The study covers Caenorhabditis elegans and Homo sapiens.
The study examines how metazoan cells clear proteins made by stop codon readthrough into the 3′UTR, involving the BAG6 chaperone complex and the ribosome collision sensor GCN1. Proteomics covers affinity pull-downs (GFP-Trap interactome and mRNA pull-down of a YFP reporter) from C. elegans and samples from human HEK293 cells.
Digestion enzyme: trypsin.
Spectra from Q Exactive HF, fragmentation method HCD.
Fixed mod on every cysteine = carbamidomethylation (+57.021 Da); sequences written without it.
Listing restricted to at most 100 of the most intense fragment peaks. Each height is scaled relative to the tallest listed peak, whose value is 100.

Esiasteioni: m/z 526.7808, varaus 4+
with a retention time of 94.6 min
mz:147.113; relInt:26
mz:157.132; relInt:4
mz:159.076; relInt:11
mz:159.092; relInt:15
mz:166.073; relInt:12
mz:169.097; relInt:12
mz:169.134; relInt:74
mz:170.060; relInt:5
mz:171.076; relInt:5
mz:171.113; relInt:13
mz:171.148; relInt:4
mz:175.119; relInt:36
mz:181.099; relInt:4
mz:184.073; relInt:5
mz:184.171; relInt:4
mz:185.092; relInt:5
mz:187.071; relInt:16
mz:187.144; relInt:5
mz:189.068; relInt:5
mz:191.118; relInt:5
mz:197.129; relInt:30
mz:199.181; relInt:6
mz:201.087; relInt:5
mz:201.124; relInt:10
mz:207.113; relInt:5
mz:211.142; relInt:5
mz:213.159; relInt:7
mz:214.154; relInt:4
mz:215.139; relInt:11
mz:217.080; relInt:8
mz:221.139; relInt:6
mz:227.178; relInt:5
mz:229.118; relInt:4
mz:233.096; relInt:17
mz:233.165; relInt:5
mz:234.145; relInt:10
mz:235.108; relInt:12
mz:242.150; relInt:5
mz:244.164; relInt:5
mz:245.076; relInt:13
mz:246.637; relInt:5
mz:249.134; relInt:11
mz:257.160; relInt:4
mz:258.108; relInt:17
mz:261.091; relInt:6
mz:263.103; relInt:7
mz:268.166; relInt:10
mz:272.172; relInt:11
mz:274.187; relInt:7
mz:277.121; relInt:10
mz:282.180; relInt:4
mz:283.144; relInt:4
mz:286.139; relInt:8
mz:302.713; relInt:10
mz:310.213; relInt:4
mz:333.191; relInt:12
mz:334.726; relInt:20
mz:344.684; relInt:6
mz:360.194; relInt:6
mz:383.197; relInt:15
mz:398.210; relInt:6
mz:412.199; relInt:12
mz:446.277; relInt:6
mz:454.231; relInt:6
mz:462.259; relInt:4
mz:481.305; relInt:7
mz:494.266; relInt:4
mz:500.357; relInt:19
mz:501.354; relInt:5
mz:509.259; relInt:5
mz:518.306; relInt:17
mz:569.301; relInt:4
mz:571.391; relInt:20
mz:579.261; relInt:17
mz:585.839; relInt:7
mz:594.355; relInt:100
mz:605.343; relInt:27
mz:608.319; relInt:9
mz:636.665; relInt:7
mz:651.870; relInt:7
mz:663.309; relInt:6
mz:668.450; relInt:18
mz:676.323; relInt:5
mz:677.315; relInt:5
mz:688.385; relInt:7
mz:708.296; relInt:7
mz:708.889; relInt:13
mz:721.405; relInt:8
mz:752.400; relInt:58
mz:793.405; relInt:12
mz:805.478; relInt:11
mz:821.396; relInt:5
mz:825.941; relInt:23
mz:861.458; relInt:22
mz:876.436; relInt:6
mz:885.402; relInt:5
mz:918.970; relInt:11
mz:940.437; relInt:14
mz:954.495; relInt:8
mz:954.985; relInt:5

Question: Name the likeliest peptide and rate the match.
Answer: PVADAFSNDPERHPALLVR (confidence 99%)

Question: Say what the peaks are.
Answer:
mz,ion
175.12,y1 +R
274.19,y2 +V
500.36,y4 +LL
571.39,y5 +A
668.45,y6 +P
334.73,y6²⁺
481.31,y8²⁺ +RH
594.36,y10²⁺ +PE
651.87,y11²⁺ +D
708.89,y12²⁺ +N
752.40,y13²⁺ +S
825.94,y14²⁺ +F
861.46,y15²⁺ +A
918.97,y16²⁺ +D
954.50,y17²⁺ +A
636.67,y17³⁺
197.13,b2 +PV
268.17,b3 +A
383.20,b4 +D
454.23,b5 +A
257.16,y2-NH3
585.84,y10-NH3²⁺
169.13,a2
159.08,internal AD-CO
169.10,internal PA
171.11,internal VA
187.07,internal AD
199.18,internal LL-CO
207.11,internal FS-CO
213.16,internal LV
227.18,internal LL
235.11,internal FS
258.11,internal ADA
282.18,internal PAL
286.14,internal VAD
462.26,internal RHPA

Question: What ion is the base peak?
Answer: At m/z 594.355 the ion is y10²⁺, which denotes the last 10 residues (PERHPALLVR), charge 2+.

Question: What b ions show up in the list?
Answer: b2, b3, b4 and b5.

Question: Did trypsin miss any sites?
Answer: missed=1; after R12.

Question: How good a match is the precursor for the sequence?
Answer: Theoretical m/z = 526.7788, thus error = +3.8 ppm.